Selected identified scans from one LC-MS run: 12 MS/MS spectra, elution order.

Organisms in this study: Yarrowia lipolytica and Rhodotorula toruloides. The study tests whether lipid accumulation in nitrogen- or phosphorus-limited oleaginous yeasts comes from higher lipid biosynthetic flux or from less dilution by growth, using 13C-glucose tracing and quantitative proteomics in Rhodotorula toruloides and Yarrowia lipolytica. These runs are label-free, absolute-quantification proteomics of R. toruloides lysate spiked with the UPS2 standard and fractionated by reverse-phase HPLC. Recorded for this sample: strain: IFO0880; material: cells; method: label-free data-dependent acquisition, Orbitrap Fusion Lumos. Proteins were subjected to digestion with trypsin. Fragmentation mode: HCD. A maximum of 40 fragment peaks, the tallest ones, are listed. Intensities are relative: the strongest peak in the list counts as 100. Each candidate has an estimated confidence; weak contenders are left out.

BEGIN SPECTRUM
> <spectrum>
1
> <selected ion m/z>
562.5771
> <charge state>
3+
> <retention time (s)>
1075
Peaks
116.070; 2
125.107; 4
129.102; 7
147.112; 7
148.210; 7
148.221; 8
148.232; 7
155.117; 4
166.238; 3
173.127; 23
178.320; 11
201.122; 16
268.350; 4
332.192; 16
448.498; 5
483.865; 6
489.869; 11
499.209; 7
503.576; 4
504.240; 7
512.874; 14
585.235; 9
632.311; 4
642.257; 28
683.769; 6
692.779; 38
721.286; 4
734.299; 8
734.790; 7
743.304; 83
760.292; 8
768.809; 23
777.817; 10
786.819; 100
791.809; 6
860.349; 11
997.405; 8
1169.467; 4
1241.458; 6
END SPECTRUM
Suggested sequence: LSTTNGDHC[Nethylmaleimide]QGDGQK (0.99)
Mods: N-ethylmaleimide on C9 | Intensity explained: 73%
Fragment matches:
* 129.10 = y1-H2O
* 147.11 = y1
* 173.13 = a2
* 201.12 = b2
* 332.19 = y3
* 499.21 = y8^2
* 504.24 = y5
* 585.24 = y10^2
* 642.26 = y11^2
* 683.77 = y12-H2O^2
* 692.78 = y12^2
* 734.30 = y13-H2O^2
* 734.79 = y13-NH3^2
* 743.30 = y13^2
* 777.82 = y14-H2O^2
* 786.82 = y14^2
* 860.35 = y7
* 997.41 = y8
* 1169.47 = y10

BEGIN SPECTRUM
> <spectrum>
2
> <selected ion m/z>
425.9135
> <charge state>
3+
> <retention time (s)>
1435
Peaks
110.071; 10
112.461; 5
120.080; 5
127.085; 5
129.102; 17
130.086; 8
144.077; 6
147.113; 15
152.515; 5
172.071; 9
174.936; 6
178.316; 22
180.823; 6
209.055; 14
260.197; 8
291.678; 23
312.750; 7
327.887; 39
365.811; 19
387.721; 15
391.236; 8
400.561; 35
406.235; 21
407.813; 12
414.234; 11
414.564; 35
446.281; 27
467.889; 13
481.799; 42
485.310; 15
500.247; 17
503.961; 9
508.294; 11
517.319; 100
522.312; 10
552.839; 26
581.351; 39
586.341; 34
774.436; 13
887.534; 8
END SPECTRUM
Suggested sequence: NGAAAHRLPQIK (0.99)
Mods: none | Intensity explained: 44% | Protein match: FGENESH: predicted gene_6.66 protein (FGENESH: predicted gene_6.66, A0A0K3CEE3) | Residues: 559-570 | Organism: Rhodotorula toruloides
Fragment matches:
* 110.07 = imm(H)
* 129.10 = y1-H2O
* 130.09 = y1-NH3
* 144.08 = a2
* 147.11 = y1
* 172.07 = b2
* 260.20 = y2
* 446.28 = y7^2
* 481.80 = y8^2
* 485.31 = y4
* 517.32 = y9^2
* 552.84 = y10^2
* 581.35 = y11^2

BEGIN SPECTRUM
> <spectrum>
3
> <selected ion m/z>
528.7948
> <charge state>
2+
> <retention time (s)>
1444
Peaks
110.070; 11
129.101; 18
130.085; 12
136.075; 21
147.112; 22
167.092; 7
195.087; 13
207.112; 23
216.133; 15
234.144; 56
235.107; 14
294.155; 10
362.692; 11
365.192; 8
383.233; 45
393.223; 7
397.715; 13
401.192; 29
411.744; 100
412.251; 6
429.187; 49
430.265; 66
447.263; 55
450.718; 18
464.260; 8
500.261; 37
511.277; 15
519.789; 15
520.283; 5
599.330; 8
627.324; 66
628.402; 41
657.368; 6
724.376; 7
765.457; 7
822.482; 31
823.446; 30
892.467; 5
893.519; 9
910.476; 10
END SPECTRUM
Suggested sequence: YAGHVVPVSK (0.99)
Mods: none | Intensity explained: 90%
Fragment matches:
* 110.07 = imm(H)
* 129.10 = y1-H2O
* 130.09 = y1-NH3
* 136.08 = imm(Y)
* 147.11 = y1
* 167.09 = internal GH-CO
* 195.09 = internal GH
* 207.11 = a2
* 216.13 = y2-H2O
* 234.14 = y2
* 235.11 = b2
* 294.16 = internal GHV
* 362.69 = b7^2
* 365.19 = internal AGHV
* 383.23 = y7^2
* 393.22 = internal GHVV
* 401.19 = a4
* 411.74 = y8^2
* 412.25 = y4-H2O
* 429.19 = b4
* 430.27 = y4
* 447.26 = y9^2
* 519.79 = precursor-H2O^2
* 520.28 = precursor-NH3^2
* 599.33 = a6
* 627.32 = b6
* 628.40 = y6
* 724.38 = b7
* 765.46 = y7
* 822.48 = y8
* 823.45 = b8
* 892.47 = b9-H2O
* 893.52 = y9
* 910.48 = b9

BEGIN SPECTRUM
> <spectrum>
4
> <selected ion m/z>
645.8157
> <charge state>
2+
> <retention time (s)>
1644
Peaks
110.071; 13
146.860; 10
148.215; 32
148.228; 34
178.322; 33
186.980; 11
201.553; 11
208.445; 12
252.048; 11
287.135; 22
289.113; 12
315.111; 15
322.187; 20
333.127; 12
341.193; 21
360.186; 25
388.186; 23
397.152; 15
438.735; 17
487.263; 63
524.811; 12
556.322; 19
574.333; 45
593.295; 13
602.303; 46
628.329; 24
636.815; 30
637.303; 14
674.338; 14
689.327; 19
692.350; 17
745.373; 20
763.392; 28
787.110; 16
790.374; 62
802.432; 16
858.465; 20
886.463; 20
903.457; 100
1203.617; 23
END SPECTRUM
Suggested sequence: SGSGVLTSDPQSR (0.99)
Mods: none | Intensity explained: 42%
Fragment matches:
* 289.11 = b4
* 388.19 = b5
* 487.26 = y4
* 593.30 = y12-H2O^2
* 602.30 = y5
* 636.82 = precursor-H2O^2
* 637.30 = precursor-NH3^2
* 689.33 = y6
* 790.37 = y7
* 903.46 = y8
* 1203.62 = y12

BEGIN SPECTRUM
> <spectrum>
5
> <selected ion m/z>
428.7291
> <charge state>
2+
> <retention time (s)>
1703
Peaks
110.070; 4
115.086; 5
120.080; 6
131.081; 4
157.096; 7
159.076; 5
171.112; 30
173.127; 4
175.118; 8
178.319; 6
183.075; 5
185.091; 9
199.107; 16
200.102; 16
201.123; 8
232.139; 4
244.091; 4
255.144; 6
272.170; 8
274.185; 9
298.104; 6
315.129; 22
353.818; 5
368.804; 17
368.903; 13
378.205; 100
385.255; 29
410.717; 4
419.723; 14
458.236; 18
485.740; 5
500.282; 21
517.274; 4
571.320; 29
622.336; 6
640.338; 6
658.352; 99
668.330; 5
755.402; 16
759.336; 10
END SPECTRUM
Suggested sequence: TPSADLPR (0.99)
Mods: none | Intensity explained: 69%
Fragment matches:
* 131.08 = internal SA-CO
* 157.10 = internal PS-CO
* 159.08 = internal SA
* 171.11 = a2
* 175.12 = y1
* 185.09 = internal PS
* 199.11 = b2
* 255.14 = y2-NH3
* 272.17 = y2
* 378.21 = y7^2
* 385.26 = y3
* 419.72 = precursor-H2O^2
* 500.28 = y4
* 571.32 = y5
* 640.34 = y6-H2O
* 658.35 = y6
* 755.40 = y7

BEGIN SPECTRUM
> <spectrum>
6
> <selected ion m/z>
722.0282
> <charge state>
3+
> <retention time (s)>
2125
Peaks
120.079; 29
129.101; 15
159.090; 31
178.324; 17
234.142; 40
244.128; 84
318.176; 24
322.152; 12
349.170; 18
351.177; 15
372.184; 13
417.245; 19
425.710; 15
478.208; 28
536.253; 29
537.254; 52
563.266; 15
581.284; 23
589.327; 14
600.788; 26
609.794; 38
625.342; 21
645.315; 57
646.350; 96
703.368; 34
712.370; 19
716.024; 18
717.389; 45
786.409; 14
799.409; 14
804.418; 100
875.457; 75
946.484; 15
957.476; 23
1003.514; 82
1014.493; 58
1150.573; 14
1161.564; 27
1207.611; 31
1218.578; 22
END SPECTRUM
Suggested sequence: ARAPSAASSSAGFGAASAGTAVGGGK (0.99)
Mods: none | Intensity explained: 76%
Fragment matches:
* 120.08 = imm(F)
* 129.10 = y1-H2O
* 244.13 = y3-NH3
* 318.18 = y4
* 417.25 = y5
* 581.28 = b13^2
* 589.33 = y7
* 600.79 = b14-H2O^2
* 609.79 = b14^2
* 625.34 = b7
* 645.32 = b15^2
* 646.35 = y8
* 712.37 = b8
* 716.02 = precursor-H2O^3
* 717.39 = y9
* 786.41 = y10-H2O
* 799.41 = b9
* 804.42 = y10
* 875.46 = y11
* 946.48 = y12
* 957.48 = b11
* 1003.51 = y13
* 1014.49 = b12
* 1150.57 = y14
* 1161.56 = b13
* 1207.61 = y15
* 1218.58 = b14

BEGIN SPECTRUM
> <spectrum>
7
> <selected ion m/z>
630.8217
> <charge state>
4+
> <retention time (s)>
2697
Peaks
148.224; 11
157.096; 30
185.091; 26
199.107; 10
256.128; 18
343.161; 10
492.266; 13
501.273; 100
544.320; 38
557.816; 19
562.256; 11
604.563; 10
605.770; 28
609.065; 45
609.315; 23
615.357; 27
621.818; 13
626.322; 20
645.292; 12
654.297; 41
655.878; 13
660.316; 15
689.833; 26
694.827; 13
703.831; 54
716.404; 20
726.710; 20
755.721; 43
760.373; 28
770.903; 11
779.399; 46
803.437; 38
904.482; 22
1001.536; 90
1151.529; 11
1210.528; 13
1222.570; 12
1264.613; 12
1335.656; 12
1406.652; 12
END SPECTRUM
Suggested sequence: SPASSAASAHLDDPVLPTSTAGSRPK (0.99)
Mods: none | Intensity explained: 87%
Fragment matches:
* 157.10 = a2
* 185.09 = b2
* 199.11 = internal PT
* 256.13 = b3
* 343.16 = b4
* 492.27 = y10-H2O^2
* 501.27 = y10^2
* 544.32 = y5
* 557.82 = y11^2
* 605.77 = b13^2
* 609.07 = y25^4
* 609.32 = y25^4+i
* 615.36 = y6
* 626.32 = precursor-H2O^4
* 645.29 = b14-H2O^2
* 654.30 = b14^2
* 655.88 = y13^2
* 694.83 = b15-H2O^2
* 703.83 = b15^2
* 716.40 = y7
* 726.71 = y22^3
* 755.72 = y23^3
* 760.37 = b16^2
* 770.90 = y15^2
* 779.40 = y24^3
* 803.44 = y8
* 904.48 = y9
* 1001.54 = y10
* 1210.53 = b13
* 1406.65 = b15

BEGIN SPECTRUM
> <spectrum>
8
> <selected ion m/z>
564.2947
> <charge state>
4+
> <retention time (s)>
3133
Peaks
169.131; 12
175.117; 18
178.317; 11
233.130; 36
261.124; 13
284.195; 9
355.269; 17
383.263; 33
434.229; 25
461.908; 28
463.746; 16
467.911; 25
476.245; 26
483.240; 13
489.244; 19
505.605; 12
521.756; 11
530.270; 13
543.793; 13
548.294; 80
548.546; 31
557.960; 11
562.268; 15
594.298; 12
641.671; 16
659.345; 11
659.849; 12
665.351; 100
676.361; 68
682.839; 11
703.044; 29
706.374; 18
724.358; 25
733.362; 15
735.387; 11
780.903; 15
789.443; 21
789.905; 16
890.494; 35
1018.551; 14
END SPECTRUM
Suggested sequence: M[Oxidation]LAQSDRPAHIQTLISSVDR (0.99)
Mods: oxidation on M1 | Intensity explained: 66%
Fragment matches:
* 175.12 = y1
* 233.13 = a2
* 261.12 = b2
* 476.25 = y4
* 489.24 = b13^3
* 548.29 = precursor-CH4SO^4
* 548.55 = precursor-CH4SO^4+i
* 562.27 = b10^2
* 641.67 = y17^3
* 665.35 = y18^3
* 676.36 = y6
* 682.84 = b12^2
* 703.04 = y19^3
* 724.36 = b13-H2O^2
* 733.36 = b13^2
* 780.90 = b14-H2O^2
* 789.44 = y7
* 789.91 = b14^2
* 890.49 = y8
* 1018.55 = y9

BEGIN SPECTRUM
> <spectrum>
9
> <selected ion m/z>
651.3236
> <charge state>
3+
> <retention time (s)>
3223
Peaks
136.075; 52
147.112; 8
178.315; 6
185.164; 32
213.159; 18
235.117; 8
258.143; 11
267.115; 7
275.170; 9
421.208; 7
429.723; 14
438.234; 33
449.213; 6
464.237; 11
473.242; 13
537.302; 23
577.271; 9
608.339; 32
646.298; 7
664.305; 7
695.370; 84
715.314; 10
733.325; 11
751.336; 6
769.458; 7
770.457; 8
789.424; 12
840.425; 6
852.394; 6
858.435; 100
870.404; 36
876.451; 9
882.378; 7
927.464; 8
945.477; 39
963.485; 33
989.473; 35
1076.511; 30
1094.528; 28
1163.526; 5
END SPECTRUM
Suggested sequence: VLPHVDQSSMYSAVYQK (0.99)
Mods: none | Intensity explained: 89%
Fragment matches:
* 136.08 = imm(Y)
* 147.11 = y1
* 185.16 = a2
* 213.16 = b2
* 235.12 = internal PH
* 258.14 = y2-NH3
* 275.17 = y2
* 421.21 = y3-NH3
* 429.72 = y7^2
* 438.23 = y3
* 449.21 = internal PHVD
* 473.24 = b9-H2O^2
* 537.30 = y4
* 577.27 = internal PHVDQ
* 608.34 = y5
* 646.30 = y11^2
* 664.31 = b12-NH3^2
* 695.37 = y6
* 789.42 = b7
* 840.43 = y7-H2O
* 858.44 = y7
* 870.40 = y15^2
* 876.45 = b8
* 945.48 = b9-H2O
* 963.49 = b9
* 989.47 = y8
* 1076.51 = y9
* 1094.53 = b10
* 1163.53 = y10

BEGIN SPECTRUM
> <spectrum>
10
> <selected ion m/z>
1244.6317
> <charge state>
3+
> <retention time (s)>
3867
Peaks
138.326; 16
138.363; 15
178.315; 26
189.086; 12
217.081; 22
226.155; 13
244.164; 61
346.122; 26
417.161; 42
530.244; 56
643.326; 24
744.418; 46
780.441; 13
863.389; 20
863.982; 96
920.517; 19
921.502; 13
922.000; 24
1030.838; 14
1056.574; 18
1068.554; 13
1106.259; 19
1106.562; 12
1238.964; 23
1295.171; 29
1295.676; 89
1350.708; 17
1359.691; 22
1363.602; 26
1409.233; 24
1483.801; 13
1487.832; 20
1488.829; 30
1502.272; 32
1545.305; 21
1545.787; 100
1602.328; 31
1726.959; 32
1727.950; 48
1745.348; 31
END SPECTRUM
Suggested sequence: SEEALISGEVQPEDHGLVDPAAPQSVRPPTGPGGIPK (0.90)
Mods: none | Intensity explained: 53% | Protein match: Large ribosomal subunit protein uL2m (FGENESH: predicted gene_8.105, A0A0K3CFA8) | Residues: 189-225 | Organism: Rhodotorula toruloides
Fragment matches:
* 189.09 = a2
* 217.08 = b2
* 226.16 = y2-H2O
* 244.16 = y2
* 346.12 = b3
* 417.16 = b4
* 530.24 = b5
* 643.33 = b6
* 744.42 = y15^2
* 863.98 = y18^2
* 920.52 = y10
* 921.50 = y19^2
* 922.00 = y19^2+i
* 1238.96 = precursor-NH3^3
* 1295.17 = y26^2
* 1487.83 = y15
* 1488.83 = y15+i
* 1726.96 = y18
* 1727.95 = y18+i

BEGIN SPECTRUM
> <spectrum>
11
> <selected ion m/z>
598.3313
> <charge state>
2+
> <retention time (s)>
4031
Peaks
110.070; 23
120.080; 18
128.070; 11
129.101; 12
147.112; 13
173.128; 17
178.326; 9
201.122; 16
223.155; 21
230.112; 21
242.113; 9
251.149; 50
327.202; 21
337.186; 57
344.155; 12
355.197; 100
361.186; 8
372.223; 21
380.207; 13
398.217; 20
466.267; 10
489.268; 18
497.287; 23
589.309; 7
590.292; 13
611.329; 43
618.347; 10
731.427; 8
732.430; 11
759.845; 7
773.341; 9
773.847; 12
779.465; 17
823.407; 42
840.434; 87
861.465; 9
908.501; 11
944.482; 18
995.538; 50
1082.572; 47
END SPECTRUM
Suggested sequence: ISSESLLTFAK (0.99)
Mods: none | Intensity explained: 25%
Fragment matches:
* 120.08 = imm(F)
* 129.10 = y1-H2O
* 147.11 = y1
* 173.13 = a2
* 201.12 = b2
* 466.27 = y4
* 489.27 = y9-H2O^2
* 779.47 = y7
* 908.50 = y8
* 995.54 = y9
* 1082.57 = y10

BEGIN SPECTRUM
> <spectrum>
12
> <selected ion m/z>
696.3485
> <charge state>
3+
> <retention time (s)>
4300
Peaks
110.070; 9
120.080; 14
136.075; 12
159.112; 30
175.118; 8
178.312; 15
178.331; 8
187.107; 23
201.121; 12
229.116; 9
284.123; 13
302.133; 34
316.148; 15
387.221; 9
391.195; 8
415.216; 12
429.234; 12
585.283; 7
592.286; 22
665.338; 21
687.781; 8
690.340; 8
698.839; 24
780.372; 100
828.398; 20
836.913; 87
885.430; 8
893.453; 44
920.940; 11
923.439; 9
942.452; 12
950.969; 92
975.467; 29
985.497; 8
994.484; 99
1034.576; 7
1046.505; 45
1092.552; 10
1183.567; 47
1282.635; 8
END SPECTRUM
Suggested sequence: VSDLLYNVHAFYGQYAAR (0.99)
Mods: none | Intensity explained: 91% | Protein match: Midasin (FGENESH: predicted gene_6.433, A0A0K3CGH4) | Residues: 3818-3835 | Organism: Rhodotorula toruloides
Fragment matches:
* 110.07 = imm(H)
* 120.08 = imm(F)
* 136.08 = imm(Y)
* 159.11 = a2
* 175.12 = y1
* 187.11 = b2
* 201.12 = internal DL-CO
* 229.12 = internal DL
* 284.12 = b3-H2O
* 302.13 = b3
* 316.15 = internal SDL
* 387.22 = a4
* 391.20 = internal LYN
* 415.22 = b4
* 429.23 = internal SDLL
* 592.29 = y10^2
* 665.34 = y6
* 690.34 = precursor-H2O^3
* 698.84 = y12^2
* 780.37 = y13^2
* 828.40 = y7
* 836.91 = y14^2
* 893.45 = y15^2
* 942.45 = y16-NH3^2
* 950.97 = y16^2
* 975.47 = y8
* 994.48 = y17^2
* 1046.51 = y9
* 1183.57 = y10
* 1282.64 = y11